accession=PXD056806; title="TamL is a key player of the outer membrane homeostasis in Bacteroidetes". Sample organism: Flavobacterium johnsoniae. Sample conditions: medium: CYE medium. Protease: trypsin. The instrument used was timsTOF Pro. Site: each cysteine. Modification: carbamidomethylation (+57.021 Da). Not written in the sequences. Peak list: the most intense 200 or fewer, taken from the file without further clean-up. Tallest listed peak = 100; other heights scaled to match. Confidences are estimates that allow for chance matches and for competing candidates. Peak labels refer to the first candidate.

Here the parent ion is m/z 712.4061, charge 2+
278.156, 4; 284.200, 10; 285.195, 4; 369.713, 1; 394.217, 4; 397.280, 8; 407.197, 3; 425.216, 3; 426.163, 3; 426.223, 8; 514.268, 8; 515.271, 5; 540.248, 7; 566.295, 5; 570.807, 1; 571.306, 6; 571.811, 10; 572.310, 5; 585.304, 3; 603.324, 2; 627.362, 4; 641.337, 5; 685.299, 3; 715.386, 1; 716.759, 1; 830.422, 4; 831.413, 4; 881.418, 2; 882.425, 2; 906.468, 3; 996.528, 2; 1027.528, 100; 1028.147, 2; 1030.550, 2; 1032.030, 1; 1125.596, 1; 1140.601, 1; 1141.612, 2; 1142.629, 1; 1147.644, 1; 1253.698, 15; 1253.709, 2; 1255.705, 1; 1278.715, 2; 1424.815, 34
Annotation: 278.156 (y2 +MK), 425.216 (y3 +F), 540.248 (y4 +D), 831.413 (y6 +KY), 1027.528 (y8 +PV), 514.268 (y8++), 1140.601 (y9 +I), 570.807 (y9++), 1253.698 (y10 +I), 627.362 (y10++), 284.200 (b3 +AVI), 397.280 (b4 +I), 685.299 (y5-H2O), 407.197 (y6-H2O++), 426.163 (internal YDF)
Suggested sequence: AVIIPVKYDFMK (99%)
Modifications: none
Mass error: +2.2 ppm
Protein's organism: Flavobacterium johnsoniae